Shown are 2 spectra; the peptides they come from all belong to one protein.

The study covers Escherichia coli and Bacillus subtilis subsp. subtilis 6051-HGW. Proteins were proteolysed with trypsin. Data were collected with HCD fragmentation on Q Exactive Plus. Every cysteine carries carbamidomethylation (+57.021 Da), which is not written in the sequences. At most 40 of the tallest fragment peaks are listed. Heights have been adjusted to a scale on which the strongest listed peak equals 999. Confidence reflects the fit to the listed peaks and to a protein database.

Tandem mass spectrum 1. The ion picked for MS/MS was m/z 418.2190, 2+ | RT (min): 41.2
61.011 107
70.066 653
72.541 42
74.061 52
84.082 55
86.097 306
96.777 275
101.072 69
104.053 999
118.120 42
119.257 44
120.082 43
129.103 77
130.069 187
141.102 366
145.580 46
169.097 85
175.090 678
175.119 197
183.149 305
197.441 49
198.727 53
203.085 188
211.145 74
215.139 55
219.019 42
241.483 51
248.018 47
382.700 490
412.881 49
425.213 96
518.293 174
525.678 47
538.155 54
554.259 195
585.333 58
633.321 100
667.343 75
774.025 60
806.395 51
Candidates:
#1 APIESYR: almost certain
Peak labels:
* 70.07 = P immonium
* 86.10 = L/I immonium
* 141.10 = a2
* 169.10 = b2
* 175.12 = y1
* 382.70 = y6 2+
* 425.21 = y3
* 554.26 = y4
* 667.34 = y5

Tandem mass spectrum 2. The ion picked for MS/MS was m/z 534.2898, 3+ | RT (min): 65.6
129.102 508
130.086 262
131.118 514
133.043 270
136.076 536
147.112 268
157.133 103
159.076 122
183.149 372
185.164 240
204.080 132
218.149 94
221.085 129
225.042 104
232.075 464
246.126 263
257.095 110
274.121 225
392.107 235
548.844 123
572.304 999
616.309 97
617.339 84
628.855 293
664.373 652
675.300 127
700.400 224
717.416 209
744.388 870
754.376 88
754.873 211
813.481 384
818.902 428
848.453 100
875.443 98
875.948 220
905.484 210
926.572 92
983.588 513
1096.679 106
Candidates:
#1 ICACLGLLKPEQAK: almost certain
Peak labels:
* 129.10 = y1-H2O
* 130.09 = y1-NH3
* 133.04 = C(cam) immonium
* 147.11 = y1
* 204.08 = internal CA-CO
* 218.15 = y2
* 232.08 = internal CA
* 246.13 = a2
* 274.12 = b2
* 392.11 = internal CAC
* 548.84 = y10 2+
* 572.30 = y5
* 628.86 = y11 2+
* 664.37 = y12 2+
* 675.30 = b6
* 700.40 = y6
* 744.39 = y13 2+
* 813.48 = y7
* 926.57 = y8
* 983.59 = y9
* 1096.68 = y10

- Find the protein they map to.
  Biotin synthase (bioB, P53557, Bacillus subtilis).

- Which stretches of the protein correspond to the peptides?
  APIESYR (80-86), ICACLGLLKPEQAK (140-153).

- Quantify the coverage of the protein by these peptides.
  6%, that is 21 of 335 residues.